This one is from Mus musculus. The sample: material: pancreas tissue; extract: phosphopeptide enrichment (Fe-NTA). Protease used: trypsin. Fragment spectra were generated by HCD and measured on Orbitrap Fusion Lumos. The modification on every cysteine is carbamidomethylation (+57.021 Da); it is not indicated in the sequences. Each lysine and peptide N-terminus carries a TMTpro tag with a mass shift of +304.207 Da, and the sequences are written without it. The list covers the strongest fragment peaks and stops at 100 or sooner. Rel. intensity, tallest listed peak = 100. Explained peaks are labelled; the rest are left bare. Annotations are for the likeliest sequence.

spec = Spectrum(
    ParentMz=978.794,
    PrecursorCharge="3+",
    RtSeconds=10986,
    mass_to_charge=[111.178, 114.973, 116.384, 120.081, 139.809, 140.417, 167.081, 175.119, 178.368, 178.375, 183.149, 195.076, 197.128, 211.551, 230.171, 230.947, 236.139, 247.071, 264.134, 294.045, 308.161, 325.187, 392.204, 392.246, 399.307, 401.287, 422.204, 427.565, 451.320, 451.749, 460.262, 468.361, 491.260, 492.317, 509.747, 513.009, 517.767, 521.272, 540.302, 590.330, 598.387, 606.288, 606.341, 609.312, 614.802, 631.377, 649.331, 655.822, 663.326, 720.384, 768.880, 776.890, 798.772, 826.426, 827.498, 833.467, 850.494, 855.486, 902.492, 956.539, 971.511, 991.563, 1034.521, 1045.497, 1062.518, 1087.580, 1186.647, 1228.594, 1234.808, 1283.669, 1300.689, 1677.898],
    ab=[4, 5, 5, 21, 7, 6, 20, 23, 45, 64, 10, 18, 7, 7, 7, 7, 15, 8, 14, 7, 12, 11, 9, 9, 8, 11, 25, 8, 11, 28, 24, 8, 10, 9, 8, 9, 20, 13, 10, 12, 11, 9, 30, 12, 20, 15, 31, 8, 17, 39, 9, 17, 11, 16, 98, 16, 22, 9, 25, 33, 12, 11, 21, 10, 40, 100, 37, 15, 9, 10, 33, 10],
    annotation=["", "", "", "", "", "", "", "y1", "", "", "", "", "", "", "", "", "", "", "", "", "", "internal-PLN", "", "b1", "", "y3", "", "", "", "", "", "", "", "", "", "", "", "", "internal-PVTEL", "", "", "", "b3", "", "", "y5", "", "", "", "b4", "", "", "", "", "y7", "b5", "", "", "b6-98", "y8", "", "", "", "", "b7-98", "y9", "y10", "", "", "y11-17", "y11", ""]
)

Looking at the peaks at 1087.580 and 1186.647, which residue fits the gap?
Peak-to-peak difference 99.067; matches valine (V), residue mass 99.068.

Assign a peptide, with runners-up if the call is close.
SVDNLS[Phospho]CPS[Phospho]PLNVMEPVTELIR
ID confidence: confident
Other candidates: none found

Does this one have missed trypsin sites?
There are none.

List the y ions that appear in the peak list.
y1, y3, y5, y7, y8, y9, y10 and y11.

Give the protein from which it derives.
Protein ITPRID2 (Itprid2, Q922B9), residues 1051 to 1072.

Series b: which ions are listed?
b1, b3, b4 and b5.